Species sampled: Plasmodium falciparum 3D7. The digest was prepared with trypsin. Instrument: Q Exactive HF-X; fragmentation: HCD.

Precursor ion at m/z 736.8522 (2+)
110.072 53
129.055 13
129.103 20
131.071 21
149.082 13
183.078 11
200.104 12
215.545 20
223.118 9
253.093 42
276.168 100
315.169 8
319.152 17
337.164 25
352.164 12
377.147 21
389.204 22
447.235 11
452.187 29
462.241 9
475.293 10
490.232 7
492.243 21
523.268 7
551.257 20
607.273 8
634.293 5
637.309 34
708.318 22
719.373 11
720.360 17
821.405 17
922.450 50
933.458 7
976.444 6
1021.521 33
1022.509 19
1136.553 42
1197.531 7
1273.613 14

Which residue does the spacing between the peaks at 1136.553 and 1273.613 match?
The gap equals 137.060 and corresponds to histidine (H), which has a residue mass of 137.059.

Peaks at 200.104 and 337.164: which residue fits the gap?
Spacing 137.060 -> histidine (H), residue mass 137.059.

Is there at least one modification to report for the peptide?
No reportable modification.

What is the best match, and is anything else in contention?
  AQHDVTLTDTDTR	99%

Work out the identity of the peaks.
Imm-H = 110.072, b2-NH3 = 183.078, b2 = 200.104, internal HD = 253.093, y2 = 276.168, b3-H2O = 319.152, b3 = 337.164, internal HDV = 352.164, b4 = 452.187, y4 = 492.243, a5 = 523.268, b5 = 551.257, y5 = 607.273, b6-H2O = 634.293, y11++ = 637.309, y6 = 708.318, y7 = 821.405, y8 = 922.450, y9 = 1021.521, y10 = 1136.553, b11 = 1197.531, y11 = 1273.613

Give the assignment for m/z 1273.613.
That peak, m/z 1273.613, is y11: the last 11 residues (HDVTLTDTDTR), charge 1+.

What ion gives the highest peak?
That's y2 at m/z 276.168, in other words the last 2 residues (TR), charge 1+.

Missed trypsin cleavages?
Missed cleavages: none.

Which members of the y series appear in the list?
y2, y4, y5, y6, y7, y8, y9, y10 and y11.